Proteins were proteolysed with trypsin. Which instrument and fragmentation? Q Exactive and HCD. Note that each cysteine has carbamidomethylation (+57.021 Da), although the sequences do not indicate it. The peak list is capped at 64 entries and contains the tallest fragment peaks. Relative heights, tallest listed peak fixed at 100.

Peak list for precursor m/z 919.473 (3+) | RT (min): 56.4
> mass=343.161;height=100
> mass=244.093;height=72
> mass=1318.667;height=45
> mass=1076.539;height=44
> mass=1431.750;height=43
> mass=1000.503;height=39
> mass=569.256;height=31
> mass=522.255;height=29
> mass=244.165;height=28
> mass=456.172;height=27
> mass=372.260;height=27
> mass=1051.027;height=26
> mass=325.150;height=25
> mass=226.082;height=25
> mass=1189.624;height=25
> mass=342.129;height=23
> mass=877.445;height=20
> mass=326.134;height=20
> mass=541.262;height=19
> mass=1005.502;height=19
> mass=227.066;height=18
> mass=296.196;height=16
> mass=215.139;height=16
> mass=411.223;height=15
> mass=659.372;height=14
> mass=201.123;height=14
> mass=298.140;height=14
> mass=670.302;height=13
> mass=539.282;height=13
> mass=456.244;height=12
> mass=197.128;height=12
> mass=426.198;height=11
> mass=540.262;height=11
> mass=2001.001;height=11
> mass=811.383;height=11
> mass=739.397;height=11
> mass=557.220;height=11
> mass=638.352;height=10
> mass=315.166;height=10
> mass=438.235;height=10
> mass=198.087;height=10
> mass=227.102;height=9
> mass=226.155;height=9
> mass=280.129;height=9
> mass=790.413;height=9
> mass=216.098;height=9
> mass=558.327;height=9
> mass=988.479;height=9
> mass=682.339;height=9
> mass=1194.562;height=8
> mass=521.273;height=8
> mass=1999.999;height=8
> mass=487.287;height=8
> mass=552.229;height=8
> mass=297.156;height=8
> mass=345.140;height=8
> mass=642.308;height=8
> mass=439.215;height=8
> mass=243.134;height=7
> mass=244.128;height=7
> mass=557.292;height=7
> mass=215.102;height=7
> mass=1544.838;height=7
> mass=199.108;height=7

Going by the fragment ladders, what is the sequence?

A neutral mass of 2755.397 Da follows from the precursor at m/z 919.473 with charge 3+.

y series, read from the C-terminus, starting from water plus a proton (19.018):
y2 244.165: +225.147 = possibly K + P
y3 372.260: +128.095 = K
y4 487.287: +115.027 = D
y5 558.327: +71.040 = A
y6 659.372: +101.045 = T
y7 790.413: +131.041 = M
y8 877.445: +87.032 = S
y9 1005.502: +128.057 = Q
y10 1076.539: +71.037 = A
y11 1189.624: +113.085 = L/I
y12 1318.667: +129.043 = E
y13 1431.750: +113.083 = L/I
y14 1544.838: +113.088 = L/I
y ion 1999.999: +455.161 = unidentified residues
Going from the last y ion to the whole peptide (MH+): 756.41 = unidentified residues

b series, N-terminal end first, starting from the mass of a proton (1.007):
b2 244.093: +243.086 = possibly D + Q, or E + N, or G + W
b3 343.161: +99.068 = V
b4 456.244: +113.083 = L/I
b5 557.292: +101.048 = T

Between the cleavages of b 557.292 and y 1999.999, by the precursor mass: 200.12 = possibly L/I + S, or T + V

That gives [gap 243.086]VLT[gap 200.12][gap 455.161]LLELAQSMTADK[gap 225.147]; these steps do not settle the rest. L is written for L/I.

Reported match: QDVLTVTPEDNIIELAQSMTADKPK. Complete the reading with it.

QD weighs 243.086, for the gap of 243.086.
VT weighs 200.116, for the gap of 200.12.
PEDN weighs 455.165, for the gap of 455.161.
PK weighs 225.148, for the gap of 225.147.
Peptide mass: 2755.395 Da (calculated).

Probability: 0.99
Assigned peaks:
ion	m/z
b3	343.161
b2	244.093
y12	1318.667
y10	1076.539
y13	1431.750
y18²⁺	1000.503
int(PEDNI)	569.256
y2	244.165
int(PEDN)	456.172
y3	372.260
y19²⁺	1051.027
b3-H2O	325.150
b2-H2O	226.082
y11	1189.624
int(PED)	342.129
y8	877.445
b3-NH3	326.134
y9	1005.502
b2-NH3	227.066
int(LT)	215.139
y6	659.372
int(TV)	201.123
b5-H2O	539.282
b4	456.244
int(LT-H2O)	197.128
b5-NH3	540.262
y18 13C	2001.001
b7-H2O	739.397
b6-H2O	638.352
a3	315.166
b4-H2O	438.235
int(PE)	227.102
y2-H2O	226.155
y7	790.413
a2	216.098
y5	558.327
y9-NH3	988.479
int(PEDNII)	682.339
b11-H2O	1194.562
y18	1999.999
y4	487.287
b4-NH3	439.215
int(IE)	243.134
int(DK)	244.128
b5	557.292
int(DV)	215.102
y14	1544.838
int(TP)	199.108